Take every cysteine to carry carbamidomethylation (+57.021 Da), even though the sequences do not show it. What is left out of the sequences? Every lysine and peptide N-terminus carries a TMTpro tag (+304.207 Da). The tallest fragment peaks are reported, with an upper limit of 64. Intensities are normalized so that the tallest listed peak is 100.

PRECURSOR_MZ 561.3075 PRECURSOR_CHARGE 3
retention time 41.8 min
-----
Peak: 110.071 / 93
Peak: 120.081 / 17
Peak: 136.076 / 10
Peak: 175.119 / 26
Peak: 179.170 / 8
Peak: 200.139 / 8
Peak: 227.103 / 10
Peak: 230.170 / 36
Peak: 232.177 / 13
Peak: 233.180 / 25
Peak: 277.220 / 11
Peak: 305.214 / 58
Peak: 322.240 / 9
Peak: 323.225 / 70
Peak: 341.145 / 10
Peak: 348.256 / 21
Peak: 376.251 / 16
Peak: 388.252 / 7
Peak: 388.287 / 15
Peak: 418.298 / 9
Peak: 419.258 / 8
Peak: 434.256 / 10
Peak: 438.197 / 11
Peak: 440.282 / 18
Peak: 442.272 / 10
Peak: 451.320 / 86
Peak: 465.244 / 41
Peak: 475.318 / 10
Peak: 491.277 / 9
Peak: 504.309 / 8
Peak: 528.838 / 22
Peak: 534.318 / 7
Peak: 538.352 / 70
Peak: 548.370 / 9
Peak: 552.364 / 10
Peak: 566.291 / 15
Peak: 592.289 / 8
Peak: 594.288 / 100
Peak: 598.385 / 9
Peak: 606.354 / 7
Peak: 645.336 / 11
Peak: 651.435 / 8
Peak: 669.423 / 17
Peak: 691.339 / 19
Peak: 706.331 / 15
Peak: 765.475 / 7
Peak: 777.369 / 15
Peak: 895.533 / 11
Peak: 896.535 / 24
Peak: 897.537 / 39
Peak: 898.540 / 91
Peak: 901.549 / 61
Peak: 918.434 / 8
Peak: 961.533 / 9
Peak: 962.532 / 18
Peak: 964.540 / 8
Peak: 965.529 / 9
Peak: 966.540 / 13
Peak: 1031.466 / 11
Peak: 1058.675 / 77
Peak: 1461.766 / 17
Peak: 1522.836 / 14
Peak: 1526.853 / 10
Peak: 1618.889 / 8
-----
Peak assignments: 451.320: y1 +K, 538.352: y2 +S, 651.435: y3 +I, 765.475: y4 +N, 465.244: b1 +C, 594.288: b2 +E, 691.339: b3 +P, 566.291: a2, 341.145: int. PEN, 438.197: int. PPEN, 305.214: tag ion
Putative peptide: CEPPENISK, 99%
Monoisotopic mass: 1680.9002 Da
Mass error: +0.3 ppm
Intensity explained: 29%
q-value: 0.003
Protein match: MAP7 domain-containing protein 2 (Map7d2, D4A4L4)
Protein positions: 304-312
Organism: Rattus norvegicus
Measured neutral mass: 1680.901 Da

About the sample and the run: Sample species: Rattus norvegicus. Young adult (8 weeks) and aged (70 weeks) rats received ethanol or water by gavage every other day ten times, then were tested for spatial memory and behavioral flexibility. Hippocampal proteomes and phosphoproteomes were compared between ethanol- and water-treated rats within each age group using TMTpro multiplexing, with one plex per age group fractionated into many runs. Sample details: material: hippocampus; time: aged (70 weeks old at start); tmt mix: ethanol gavage and water gavage rats; fraction: 19. Protein digestion was performed with trypsin. MS instrument: Q Exactive HF.